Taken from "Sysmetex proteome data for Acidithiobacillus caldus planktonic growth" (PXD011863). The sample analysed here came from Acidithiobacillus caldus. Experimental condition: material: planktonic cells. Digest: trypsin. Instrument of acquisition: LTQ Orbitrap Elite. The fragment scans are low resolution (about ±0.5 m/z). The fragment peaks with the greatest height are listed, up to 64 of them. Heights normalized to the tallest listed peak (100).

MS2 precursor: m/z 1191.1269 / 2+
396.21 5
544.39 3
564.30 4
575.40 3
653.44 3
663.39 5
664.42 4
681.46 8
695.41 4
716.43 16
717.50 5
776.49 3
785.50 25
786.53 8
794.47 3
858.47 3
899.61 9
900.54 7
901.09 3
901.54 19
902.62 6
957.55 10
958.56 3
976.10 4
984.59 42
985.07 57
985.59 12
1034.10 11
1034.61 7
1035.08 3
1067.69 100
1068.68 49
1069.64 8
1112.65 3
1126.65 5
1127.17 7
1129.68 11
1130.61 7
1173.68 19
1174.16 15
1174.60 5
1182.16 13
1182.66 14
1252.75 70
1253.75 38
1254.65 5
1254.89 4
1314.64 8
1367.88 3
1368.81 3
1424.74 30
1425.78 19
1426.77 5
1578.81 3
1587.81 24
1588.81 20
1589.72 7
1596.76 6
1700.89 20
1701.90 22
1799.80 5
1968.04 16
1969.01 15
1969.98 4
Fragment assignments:
  575.40 y5
  785.50 y7
  899.61 y8
  1067.69 y10
  1252.75 y12
  1367.88 y13
  1424.74 y14
  1587.81 y15
  1700.89 y16
  1968.04 y19
  984.59 y19(2+)
  1034.10 y20(2+)
  1126.65 y22(2+)
  681.46 b7
  794.47 b8
  957.55 b9
  1129.68 b11
  1314.64 b13
  1596.76 b16
  396.21 b4-H2O
  564.30 b6-H2O
  663.39 b7-H2O
  776.49 b8-H2O
  1112.65 b11-NH3
  1578.81 b16-H2O
  653.44 a7
  1182.16 parent-H2O(2+)
  786.53 y7 M+1
  958.56 b9 M+1
  1068.68 y10 M+1
  1130.61 b11 M+1
  1253.75 y12 M+1
  1368.81 y13 M+1
  1425.78 y14 M+1
  1588.81 y15 M+1
  1701.90 y16 M+1
  1969.01 y19 M+1
Putative IDs:
  EGQVPAVLYGDGKPANPLSLEAR (very strong, 99%)
Elemental formula: C105H169N29O34
Calculated monoisotopic mass: 2380.2387 Da
Precursor mass error: +0.2 ppm
Bond coverage: 12 of 22
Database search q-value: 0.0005
From protein: Large ribosomal subunit protein bL25 (rplY, A0A1E7YQ68)
Measured neutral mass: 2380.239 Da